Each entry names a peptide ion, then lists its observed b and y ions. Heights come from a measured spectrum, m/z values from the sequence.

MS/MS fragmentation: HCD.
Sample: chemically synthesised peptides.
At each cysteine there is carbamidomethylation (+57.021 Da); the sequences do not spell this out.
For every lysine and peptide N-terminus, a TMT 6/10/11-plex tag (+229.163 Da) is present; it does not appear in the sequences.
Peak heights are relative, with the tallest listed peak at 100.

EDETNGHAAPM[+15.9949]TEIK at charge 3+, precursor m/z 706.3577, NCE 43
359.2128 : 8 [b1]; 376.2757 : 56 [y1]; 474.2397 : 31 [b2]; 482.2728 : 4 [y6(2+)]; 489.3598 : 40 [y2];
506.7303 : 36 [b7(2+)]; 542.2488 : 15 [b8(2+)]; 577.7674 : 5 [b9(2+)]; 603.2823 : 23 [b3]; 618.4024 : 21 [y3];
704.3300 : 19 [b4]; 719.4501 : 30 [y4]; 818.3729 : 32 [b5]; 866.4855 : 3 [y5]; 875.3944 : 100 [b6];
963.5382 : 4 [y6]; 1012.4533 : 9 [b7]; 1083.4905 : 6 [b8]; 1154.5276 : 3 [b9]

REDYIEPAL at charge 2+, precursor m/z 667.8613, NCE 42
132.1019 : 12 [y1]; 203.1390 : 30 [y2]; 300.1918 : 42 [y3]; 386.2713 : 18 [b1]; 397.2057 : 79 [b4(2+)];
453.7478 : 30 [b5(2+)]; 515.3139 : 6 [b2]; 518.2690 : 52 [b6(2+)]; 566.7955 : 36 [b7(2+)]; 602.3140 : 3 [b8(2+)];
630.3409 : 100 [b3]; 793.4042 : 45 [b4]; 906.4882 : 21 [b5]; 1035.5309 : 30 [b6]

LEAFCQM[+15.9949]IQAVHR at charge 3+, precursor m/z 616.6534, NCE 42
156.5926 : 1 [y2(2+)]; 175.1190 : 50 [y1]; 312.1779 : 18 [y2]; 343.2543 : 16 [b1]; 411.2463 : 11 [y3];
472.2969 : 56 [b2]; 482.2834 : 27 [y4]; 543.3340 : 100 [b3]; 610.3420 : 30 [y5]; 690.4024 : 50 [b4];
723.4260 : 17 [y6]; 850.4330 : 10 [b5]; 870.4614 : 1 [y7]; 978.4916 : 6 [b6]

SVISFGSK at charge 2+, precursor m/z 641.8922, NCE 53
317.2022 : 100 [b1]; 376.2757 : 9 [y1]; 416.2707 : 40 [b2]; 463.3078 : 4 [y2]; 520.3292 : 7 [y3];
529.3547 : 12 [b3]; 616.3867 : 6 [b4]; 667.3976 : 3 [y4]; 754.4297 : 2 [y5]

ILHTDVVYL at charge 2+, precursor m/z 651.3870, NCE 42
132.1019 : 1 [y1]; 295.1652 : 4 [y2]; 343.2543 : 8 [b1]; 347.7261 : 9 [b4(2+)]; 405.2396 : 100 [b5(2+)];
454.7738 : 6 [b6(2+)]; 456.3383 : 24 [b2]; 593.3973 : 7 [b3]; 809.4719 : 11 [b5]; 908.5403 : 2 [b6]